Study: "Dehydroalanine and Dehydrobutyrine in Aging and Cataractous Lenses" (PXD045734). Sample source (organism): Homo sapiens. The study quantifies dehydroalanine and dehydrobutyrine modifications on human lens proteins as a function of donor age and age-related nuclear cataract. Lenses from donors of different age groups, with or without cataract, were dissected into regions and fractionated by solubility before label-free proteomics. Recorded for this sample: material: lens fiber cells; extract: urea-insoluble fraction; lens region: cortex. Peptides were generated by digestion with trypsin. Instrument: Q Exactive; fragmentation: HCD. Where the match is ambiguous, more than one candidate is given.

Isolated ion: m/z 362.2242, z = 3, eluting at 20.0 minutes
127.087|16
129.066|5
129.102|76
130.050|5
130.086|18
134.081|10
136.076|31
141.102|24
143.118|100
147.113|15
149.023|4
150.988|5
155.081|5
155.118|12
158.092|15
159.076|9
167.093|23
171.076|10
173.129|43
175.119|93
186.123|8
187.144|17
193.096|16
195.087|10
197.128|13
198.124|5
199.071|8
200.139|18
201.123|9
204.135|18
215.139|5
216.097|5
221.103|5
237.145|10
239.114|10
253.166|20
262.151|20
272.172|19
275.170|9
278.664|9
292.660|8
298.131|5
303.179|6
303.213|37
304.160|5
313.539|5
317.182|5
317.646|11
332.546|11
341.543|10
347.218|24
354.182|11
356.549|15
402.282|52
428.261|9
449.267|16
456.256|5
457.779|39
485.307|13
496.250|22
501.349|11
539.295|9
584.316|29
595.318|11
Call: (+57.02)-LREQVVKR
P(correct): 60%
Other contenders: LRE(+57.02)QVVKR (prob. 25%)
Organism: Homo sapiens
Precursor neutral mass: 1083.651 Da
Peak labels for the first candidate: 175.12 is y1; 303.21 is y2; 402.28 is y3; 501.35 is y4; 457.78 is y7²⁺; 456.26 is b3; 584.32 is b4; 292.66 is b4²⁺; 158.09 is y1-NH3; 449.27 is y7-NH3²⁺; 143.12 is a1; 428.26 is a3; 356.55 is prec-NH3³⁺